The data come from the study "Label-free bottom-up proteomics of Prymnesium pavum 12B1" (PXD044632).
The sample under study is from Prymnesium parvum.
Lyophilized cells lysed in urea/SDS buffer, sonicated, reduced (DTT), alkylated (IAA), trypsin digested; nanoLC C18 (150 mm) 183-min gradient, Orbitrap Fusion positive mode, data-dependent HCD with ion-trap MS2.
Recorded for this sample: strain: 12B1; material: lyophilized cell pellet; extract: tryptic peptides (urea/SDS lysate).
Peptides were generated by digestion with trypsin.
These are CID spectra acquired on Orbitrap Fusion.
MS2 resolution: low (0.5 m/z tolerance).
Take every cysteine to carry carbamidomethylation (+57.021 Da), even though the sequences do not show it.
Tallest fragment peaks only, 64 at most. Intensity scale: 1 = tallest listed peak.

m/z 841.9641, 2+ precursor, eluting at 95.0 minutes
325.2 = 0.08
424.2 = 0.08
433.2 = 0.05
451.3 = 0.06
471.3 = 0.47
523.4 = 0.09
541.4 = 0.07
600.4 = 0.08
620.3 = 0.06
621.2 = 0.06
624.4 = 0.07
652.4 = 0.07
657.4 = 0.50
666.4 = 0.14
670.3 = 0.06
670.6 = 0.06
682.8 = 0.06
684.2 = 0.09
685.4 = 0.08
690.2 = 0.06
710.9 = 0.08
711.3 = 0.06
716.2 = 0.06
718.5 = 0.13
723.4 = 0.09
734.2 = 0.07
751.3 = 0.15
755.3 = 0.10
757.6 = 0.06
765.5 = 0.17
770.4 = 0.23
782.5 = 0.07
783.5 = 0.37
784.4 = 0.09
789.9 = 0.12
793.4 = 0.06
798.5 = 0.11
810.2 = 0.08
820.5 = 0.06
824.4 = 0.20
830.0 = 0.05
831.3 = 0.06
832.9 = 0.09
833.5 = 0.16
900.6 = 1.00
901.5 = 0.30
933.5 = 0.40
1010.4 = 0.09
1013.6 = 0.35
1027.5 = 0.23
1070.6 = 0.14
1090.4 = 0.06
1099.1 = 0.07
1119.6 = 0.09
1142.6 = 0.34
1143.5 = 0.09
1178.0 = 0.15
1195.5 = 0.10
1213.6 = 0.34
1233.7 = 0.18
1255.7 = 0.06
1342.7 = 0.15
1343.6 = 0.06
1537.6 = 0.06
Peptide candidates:
  AVAVSIELPIDAASAGAK [90%]
PTMs: none
Elemental formula: C74H127N19O25
Theoretical neutral mass: 1681.9251 Da
Matched intensity: 37%
Bonds covered: 6 of 17
From protein: Gamma-butyrobetaine hydroxylase-like N-terminal domain-containing protein (AB1Y20_012948, A0AB34IM76)
Protein positions: 95-112
Taxon: Prymnesium parvum
Observed mass: 1681.914 Da
Order taken from the database: A1-V4, P9-A13, S14-K18
Peak identities: 433.2 -> y5+, 523.4 -> b6-H2O+, 541.4 -> b6+, 652.4 -> b7-H2O+, 670.6 -> b7+, 765.5 -> b8-H2O+, 783.5 -> b8+, 784.4 -> b8+ iso1, 832.9 -> p-H2O++, 900.6 -> y10+, 901.5 -> y10+ iso1, 1013.6 -> y11+, 1142.6 -> y12+, 1143.5 -> y12+ iso1, 1255.7 -> y13+, 1342.7 -> y14+, 1343.6 -> y14+ iso1